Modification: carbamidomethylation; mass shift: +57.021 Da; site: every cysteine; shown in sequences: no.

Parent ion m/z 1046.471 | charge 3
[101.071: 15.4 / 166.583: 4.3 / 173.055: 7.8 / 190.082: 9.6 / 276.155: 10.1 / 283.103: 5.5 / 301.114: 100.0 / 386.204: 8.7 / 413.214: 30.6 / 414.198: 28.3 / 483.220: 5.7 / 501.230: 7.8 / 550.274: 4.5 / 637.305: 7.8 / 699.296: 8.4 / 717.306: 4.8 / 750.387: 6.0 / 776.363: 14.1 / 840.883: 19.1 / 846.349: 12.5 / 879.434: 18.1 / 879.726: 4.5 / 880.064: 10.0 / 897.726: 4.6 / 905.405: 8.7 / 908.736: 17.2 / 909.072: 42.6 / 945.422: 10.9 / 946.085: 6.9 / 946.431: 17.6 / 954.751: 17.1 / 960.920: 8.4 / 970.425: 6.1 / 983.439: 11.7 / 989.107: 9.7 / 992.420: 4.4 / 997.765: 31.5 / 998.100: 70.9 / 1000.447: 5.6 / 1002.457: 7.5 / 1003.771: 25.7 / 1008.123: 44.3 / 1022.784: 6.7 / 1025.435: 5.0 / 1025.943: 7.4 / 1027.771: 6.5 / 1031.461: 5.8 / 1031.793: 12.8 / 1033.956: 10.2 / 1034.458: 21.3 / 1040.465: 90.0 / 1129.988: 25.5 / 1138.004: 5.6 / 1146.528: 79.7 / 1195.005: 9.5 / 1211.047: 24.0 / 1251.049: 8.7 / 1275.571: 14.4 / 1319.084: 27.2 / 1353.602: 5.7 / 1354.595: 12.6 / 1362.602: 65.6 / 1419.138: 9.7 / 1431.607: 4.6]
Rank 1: N(+0.98)GQISSEEPKQEEEREQGSDEISHHEK
ID confidence: 98%
Monoisotopic mass: 3136.3817 Da
Cleavages seen: 19 of 26
From protein: Caldesmon (CALD1, Q05682)
Species: Homo sapiens
Neutral mass: 3136.391 Da
Peak assignments: 101.071 imm(Q); 173.055 b2; 276.155 y2; 283.103 b3-H2O; 301.114 b3; 386.204 a4; 413.214 y3; 414.198 b4; 483.220 b5-H2O; 501.230 b5; 550.274 y4; 637.305 y5; 699.296 b7-H2O; 717.306 b7; 750.387 y6; 776.363 y13^2; 840.883 y14^2; 846.349 b8; 879.434 y7; 905.405 y15^2; 946.431 y24^3; 960.920 y16-H2O^2; 1000.447 b17^2; 1008.123 y26^3; 1025.435 y17-NH3^2; 1025.943 y17-NH3^2 13C; 1033.956 y17^2; 1034.458 y17^2 13C; 1040.465 precursor-H2O^3; 1129.988 b20^2; 1138.004 y19-NH3^2; 1146.528 y19^2; 1211.047 y20^2; 1251.049 b22^2; 1275.571 y21^2; 1319.084 y22^2; 1353.602 y23-H2O^2; 1362.602 y23^2; 1419.138 y24^2

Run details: Material from Homo sapiens was analysed. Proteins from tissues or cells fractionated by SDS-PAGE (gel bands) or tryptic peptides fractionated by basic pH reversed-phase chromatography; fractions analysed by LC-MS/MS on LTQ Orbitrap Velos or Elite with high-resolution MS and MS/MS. Proteins were subjected to digestion with trypsin. Fragmentation: HCD.